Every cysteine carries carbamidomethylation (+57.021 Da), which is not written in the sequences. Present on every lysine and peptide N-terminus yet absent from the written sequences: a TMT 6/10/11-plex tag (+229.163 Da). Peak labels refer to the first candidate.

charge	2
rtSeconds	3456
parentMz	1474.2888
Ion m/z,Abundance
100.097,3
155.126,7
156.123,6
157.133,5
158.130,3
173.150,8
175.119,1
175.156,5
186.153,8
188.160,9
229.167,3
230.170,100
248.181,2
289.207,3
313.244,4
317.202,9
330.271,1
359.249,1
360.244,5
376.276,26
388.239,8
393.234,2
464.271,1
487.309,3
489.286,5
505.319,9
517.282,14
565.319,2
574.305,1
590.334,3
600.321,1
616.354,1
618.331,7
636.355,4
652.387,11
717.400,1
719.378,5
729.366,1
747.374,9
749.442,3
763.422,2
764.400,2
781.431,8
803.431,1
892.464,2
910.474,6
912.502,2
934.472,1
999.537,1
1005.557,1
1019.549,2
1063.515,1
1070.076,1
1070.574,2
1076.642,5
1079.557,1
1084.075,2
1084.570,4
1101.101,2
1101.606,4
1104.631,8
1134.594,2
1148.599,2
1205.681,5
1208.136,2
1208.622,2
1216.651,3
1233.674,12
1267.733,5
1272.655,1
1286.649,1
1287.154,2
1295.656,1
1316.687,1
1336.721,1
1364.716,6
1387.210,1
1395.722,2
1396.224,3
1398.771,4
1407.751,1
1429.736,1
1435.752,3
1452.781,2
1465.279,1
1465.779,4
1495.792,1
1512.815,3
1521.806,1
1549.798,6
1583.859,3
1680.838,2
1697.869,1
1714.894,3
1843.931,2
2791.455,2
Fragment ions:
mz,ion
376.276,y1 +K
505.319,y2 +E
652.387,y3 +F
781.431,y4 +E
910.474,y5 +E
1267.733,y6 +K
1398.771,y7 +M
1512.815,y8 +N
1583.859,y9 +A
1714.894,y10 +M
1843.931,y11 +E
1101.101,y12++ +K
317.202,b1 +S
388.239,b2 +A
517.282,b3 +E
618.331,b4 +T
747.374,b5 +E
1104.631,b6 +K
1233.674,b7 +E
1364.716,b8 +M
1435.752,b9 +A
1549.798,b10 +N
1680.838,b11 +M
1019.549,b12++ +K
1084.075,b13++ +E
1148.599,b14++ +E
1286.649,b16++ +FE
359.249,y1-NH3
487.309,y2-H2O
763.422,y4-H2O
764.400,y4-NH3
892.464,y5-H2O
1495.792,y8-NH3
1697.869,y10-NH3
600.321,b4-H2O
729.366,b5-H2O
1216.651,b7-NH3
289.207,a1
360.244,a2
489.286,a3
590.334,a4
719.378,a5
1076.642,a6
1205.681,a7
1336.721,a8
1407.751,a9
1521.806,a10
1465.279,precursor-H2O++
1465.779,precursor-NH3++
616.354,internal-EKE
717.400,internal-ETEK
230.170,cleaved tag
1084.570,b13++ isotope
1101.606,y12++ isotope
1287.154,b16++ isotope
Best match: SAETEKEMANMKEEFEK
Chance of being right: 99%
Elemental formula: C116[13C]16H215N25[15N]4O41S2; Calculated mass: 2946.5490 Da; Precursor error: +4.8 ppm; Intensity explained: 76%; Bond coverage: 16 of 16; Order not fixed by the main ion series: none

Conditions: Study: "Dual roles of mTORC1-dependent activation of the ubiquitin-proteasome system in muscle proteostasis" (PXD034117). Sample origin: Mus musculus. Peptides were produced with trypsin as the protease. Source instrument: Q Exactive HF.